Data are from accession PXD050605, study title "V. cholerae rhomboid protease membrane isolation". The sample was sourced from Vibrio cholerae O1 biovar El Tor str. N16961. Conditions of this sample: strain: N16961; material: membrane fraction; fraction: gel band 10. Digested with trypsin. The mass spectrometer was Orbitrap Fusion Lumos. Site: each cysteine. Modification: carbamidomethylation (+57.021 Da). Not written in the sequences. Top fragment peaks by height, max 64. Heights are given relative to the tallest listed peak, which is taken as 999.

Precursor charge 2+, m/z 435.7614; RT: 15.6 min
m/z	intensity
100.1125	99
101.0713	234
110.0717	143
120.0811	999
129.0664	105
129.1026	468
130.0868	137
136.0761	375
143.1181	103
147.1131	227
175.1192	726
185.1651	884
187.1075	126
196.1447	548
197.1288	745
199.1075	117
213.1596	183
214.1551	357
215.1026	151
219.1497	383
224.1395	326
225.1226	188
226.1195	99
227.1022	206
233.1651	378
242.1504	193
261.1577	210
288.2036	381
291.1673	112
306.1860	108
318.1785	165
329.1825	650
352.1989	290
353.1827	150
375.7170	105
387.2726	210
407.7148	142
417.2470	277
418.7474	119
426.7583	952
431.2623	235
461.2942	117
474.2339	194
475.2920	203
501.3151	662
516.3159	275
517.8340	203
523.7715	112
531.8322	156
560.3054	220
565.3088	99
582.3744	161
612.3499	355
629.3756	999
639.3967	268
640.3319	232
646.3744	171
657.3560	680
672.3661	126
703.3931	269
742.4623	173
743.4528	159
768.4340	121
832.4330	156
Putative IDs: {"QLQNVLR": 0.99}
Molecular formula: C37H67N13O11 | Bond coverage: 6 of 6 | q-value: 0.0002 | Protein match: Regulatory protein LuxO (luxO, Q9KT84) | Observed mass: 869.508 Da | Residues the ladder does not order: none
Ions assigned: [(175.1192, "y1+"), (288.2036, "y2+"), (387.2726, "y3+"), (501.3151, "y4+"), (629.3756, "y5+"), (742.4623, "y6+"), (242.1504, "b2+"), (612.3499, "y5-NH3+"), (224.1395, "b2-H2O+"), (225.1226, "b2-NH3+"), (352.1989, "b3-H2O+"), (353.1827, "b3-NH3+"), (565.3088, "b5-H2O+"), (101.0713, "a1+"), (214.1551, "a2+"), (426.7583, "precursor-H2O++")]